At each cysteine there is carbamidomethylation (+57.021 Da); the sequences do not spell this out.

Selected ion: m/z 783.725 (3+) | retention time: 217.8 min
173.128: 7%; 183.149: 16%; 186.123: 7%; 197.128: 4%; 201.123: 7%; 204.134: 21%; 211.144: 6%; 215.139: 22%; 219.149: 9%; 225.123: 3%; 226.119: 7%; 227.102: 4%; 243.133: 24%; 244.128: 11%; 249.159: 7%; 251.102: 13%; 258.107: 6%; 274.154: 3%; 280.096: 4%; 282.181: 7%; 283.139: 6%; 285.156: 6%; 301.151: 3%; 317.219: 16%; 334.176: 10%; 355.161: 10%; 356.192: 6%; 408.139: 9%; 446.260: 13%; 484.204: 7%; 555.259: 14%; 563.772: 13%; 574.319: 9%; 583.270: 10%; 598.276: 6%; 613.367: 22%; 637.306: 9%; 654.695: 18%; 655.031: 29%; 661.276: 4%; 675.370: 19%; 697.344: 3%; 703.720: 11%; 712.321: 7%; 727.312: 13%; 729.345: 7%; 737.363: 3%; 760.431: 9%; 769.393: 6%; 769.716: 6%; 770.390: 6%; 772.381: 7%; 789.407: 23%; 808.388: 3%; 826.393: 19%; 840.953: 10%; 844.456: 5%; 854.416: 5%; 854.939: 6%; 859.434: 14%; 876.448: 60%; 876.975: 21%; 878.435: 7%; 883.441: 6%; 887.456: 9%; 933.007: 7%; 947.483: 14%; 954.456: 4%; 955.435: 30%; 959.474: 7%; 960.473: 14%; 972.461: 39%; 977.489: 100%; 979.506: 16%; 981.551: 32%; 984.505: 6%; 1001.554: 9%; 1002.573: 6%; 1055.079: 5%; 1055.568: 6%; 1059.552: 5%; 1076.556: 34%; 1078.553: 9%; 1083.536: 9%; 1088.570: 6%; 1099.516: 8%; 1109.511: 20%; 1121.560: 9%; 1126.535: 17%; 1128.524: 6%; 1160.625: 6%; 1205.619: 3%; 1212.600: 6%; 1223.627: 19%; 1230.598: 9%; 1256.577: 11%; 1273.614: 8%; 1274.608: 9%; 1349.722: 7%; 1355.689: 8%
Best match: KDPEQEVEK(carb)FVTSNTQELGK
Match confidence: 0.99
Formula: C100H161N27O38 | Intensity explained: 53% | Protein match: Serrate RNA effector molecule homolog (SRRT, Q9BXP5) | Residues: 691-710 | Order not shown by the fragments: K1-D2, P3-Q5, E6-V7, G19-K20
Fragment ions: 173.128 internal-VT-CO | 186.123 y2-H2O | 201.123 internal-VT | 204.134 y2 | 215.139 internal-EL-CO | 225.123 internal-EL-H2O | 226.119 b2-H2O | 227.102 b2-NH3 | 243.133 internal-EL | 244.128 b2 | 258.107 internal-EQ | 283.139 internal-EK(carb)-H2O | 301.151 internal-EK(carb) | 317.219 y3 | 355.161 b6-H2O++ | 446.260 y4 | 484.204 internal-PEQE | 555.259 b9-NH3++ | 563.772 b9++ | 574.319 y5 | 583.270 internal-PEQEV | 598.276 b5 | 637.306 b10++ | 675.370 y6 | 737.363 b12++ | 772.381 y7-NH3 | 789.407 y7 | 808.388 b7-H2O | 826.393 b7 | 876.448 y8 | 955.435 b8 | 959.474 y9-H2O | 977.489 y9 | 1076.556 y10 | 1109.511 b9-NH3 | 1126.535 b9 | 1205.619 y11-H2O | 1223.627 y11 | 1256.577 b10-NH3 | 1273.614 b10 | 1274.608 b10 isotope

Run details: The sample under study is from Homo sapiens. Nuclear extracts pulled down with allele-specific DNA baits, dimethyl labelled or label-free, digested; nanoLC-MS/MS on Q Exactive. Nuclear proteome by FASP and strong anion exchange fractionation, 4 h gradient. Sample conditions: strain: LoVo. The proteins were cleaved with trypsin. Fragmented by HCD.